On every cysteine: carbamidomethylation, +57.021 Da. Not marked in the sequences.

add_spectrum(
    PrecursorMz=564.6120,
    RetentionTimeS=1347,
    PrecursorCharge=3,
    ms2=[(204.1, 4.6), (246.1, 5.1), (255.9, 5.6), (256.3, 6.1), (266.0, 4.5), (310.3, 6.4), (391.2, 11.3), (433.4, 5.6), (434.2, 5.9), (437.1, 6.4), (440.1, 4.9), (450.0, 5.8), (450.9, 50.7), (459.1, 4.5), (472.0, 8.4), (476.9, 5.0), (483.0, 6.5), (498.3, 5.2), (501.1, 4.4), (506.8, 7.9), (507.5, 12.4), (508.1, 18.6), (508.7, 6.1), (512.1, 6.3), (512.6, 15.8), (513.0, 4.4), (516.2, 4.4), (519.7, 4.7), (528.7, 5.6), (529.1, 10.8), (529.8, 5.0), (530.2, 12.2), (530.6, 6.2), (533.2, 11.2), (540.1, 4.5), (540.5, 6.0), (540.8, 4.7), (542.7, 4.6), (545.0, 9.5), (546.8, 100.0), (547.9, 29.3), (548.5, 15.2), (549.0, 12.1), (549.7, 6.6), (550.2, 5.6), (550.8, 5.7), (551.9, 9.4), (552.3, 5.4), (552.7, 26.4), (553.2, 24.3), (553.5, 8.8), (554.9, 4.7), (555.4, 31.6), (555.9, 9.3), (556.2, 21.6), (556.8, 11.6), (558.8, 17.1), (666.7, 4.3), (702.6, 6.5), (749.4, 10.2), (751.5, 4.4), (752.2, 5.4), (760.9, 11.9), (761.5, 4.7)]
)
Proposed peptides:
#1 TASTPTGGGAAASTQQTGK 90%
Monoisotopic mass: 1690.8122 Da | Precursor error: +1.2 ppm | Matched intensity: 3% | Precursor neutral mass: 1690.814 Da
Interpreted peaks: 204.1 [y2], 433.4 [y4], 749.4 [y7]

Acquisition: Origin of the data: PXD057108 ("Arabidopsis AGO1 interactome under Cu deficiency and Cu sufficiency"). The biological material was derived from Arabidopsis thaliana. Conditions of this sample: strain: Col-0; material: seedlings; time: 12 days growth; extract: Strep-Tactin affinity purification of TST-AGO1 complexes. Digestion was done with trypsin. Acquired on Orbitrap Fusion with CID. Low-resolution MS/MS; allow 0.5 m/z on fragment masses.